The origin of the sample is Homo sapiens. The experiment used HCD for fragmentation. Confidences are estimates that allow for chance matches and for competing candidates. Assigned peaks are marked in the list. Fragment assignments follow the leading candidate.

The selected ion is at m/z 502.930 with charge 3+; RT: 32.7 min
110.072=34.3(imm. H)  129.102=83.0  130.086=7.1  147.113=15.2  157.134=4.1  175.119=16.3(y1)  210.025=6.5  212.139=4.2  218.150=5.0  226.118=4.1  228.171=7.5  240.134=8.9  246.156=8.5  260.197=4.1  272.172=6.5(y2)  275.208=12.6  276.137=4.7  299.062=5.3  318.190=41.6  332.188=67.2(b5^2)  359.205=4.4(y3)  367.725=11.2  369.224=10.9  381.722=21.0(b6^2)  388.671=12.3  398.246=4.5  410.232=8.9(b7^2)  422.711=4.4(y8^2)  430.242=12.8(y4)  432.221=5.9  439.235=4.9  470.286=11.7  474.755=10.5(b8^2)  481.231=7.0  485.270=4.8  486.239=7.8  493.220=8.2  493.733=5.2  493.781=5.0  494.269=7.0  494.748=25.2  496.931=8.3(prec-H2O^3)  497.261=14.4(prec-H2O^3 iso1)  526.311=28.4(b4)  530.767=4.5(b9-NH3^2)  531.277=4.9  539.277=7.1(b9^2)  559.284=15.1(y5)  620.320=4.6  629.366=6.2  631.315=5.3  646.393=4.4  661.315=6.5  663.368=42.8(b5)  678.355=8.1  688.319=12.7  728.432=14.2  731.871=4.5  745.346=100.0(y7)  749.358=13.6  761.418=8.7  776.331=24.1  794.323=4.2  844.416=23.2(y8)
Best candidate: RIQQHVGEEASPR, probability 0.99
Modifications: none; Elemental formula: C62H103N23O21; Theoretical neutral mass: 1505.7699 Da; Share of listed intensity explained: 47%; Cleavages seen: 9 of 12; Protein: Rho guanine nucleotide exchange factor 40 (ARHGEF40, Q8TER5); Organism: Homo sapiens; Order not shown by the fragments: R1-Q4